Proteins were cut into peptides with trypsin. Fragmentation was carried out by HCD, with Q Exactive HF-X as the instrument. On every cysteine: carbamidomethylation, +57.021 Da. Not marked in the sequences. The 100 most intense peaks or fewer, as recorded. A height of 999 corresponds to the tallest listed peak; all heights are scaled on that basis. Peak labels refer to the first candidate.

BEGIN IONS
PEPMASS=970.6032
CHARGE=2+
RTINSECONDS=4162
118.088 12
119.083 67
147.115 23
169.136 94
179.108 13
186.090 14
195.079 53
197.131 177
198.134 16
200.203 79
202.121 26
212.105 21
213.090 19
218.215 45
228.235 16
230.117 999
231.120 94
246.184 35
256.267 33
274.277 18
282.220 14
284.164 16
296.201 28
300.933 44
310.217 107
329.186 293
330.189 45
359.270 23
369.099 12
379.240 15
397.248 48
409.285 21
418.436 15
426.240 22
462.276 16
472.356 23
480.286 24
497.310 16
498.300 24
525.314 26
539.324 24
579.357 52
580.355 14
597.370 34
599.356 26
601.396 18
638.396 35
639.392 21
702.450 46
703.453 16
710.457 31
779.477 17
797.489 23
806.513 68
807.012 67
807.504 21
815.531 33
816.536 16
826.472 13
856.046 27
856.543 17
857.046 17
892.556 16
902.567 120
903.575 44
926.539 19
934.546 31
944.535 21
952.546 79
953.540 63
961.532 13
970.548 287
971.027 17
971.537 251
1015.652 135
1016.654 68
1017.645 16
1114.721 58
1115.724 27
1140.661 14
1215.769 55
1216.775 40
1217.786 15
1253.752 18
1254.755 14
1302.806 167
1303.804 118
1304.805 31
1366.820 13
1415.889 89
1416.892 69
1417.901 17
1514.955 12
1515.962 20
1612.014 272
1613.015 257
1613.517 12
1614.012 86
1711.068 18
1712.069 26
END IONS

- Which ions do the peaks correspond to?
  - 147.115: y1
- 246.184: y2
- 359.270: y3
- 472.356: y4
- 601.396: y5
- 702.450: y6
- 815.531: y7
- 902.567: y8
- 1015.652: y9
- 1114.721: y10
- 1215.769: y11
- 1302.806: y12
- 1415.889: y13
- 1514.955: y14
- 1612.014: y15
- 806.513: y15²⁺
- 856.046: y16²⁺
- 230.117: b2
- 329.186: b3
- 426.240: b4
- 525.314: b5
- 638.396: b6
- 826.472: b8
- 212.105: b2-H2O
- 213.090: b2-NH3
- 202.121: a2
- 169.136: int VP-CO
- 197.131: int VP
- 296.201: int VPV
- 310.217: int PVI
- 397.248: int PVIS
- 409.285: int VPVI
- 498.300: int PVIST
- 597.370: int PVISTV
- 198.134: int VP iso1
- 231.120: b2 iso1
- 330.189: b3 iso1
- 703.453: y6 iso1
- 807.012: y15²⁺ iso1
- 816.536: y7 iso1
- 856.543: y16²⁺ iso1
- 857.046: y16²⁺ iso2
- 903.575: y8 iso1
- 1016.654: y9 iso1
- 1115.724: y10 iso1
- 1216.775: y11 iso1
- 1217.786: y11 iso2
- 1303.804: y12 iso1
- 1304.805: y12 iso2
- 1416.892: y13 iso1
- 1417.901: y13 iso2
- 1515.962: y14 iso1
- 1613.015: y15 iso1
- 1614.012: y15 iso2

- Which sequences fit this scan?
  TQVPVISTVLSLTELIVK [0.99]

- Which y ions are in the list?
  y1, y2, y3, y4, y5, y6, y7, y8, y9, y10, y11, y12, y13, y14, y15 and y16.

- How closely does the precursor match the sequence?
  Taking 970.5875 as the calculated m/z, the error equals +16.1 ppm.

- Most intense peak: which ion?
  m/z 230.117 = b2; the first 2 residues (TQ), charge 1+.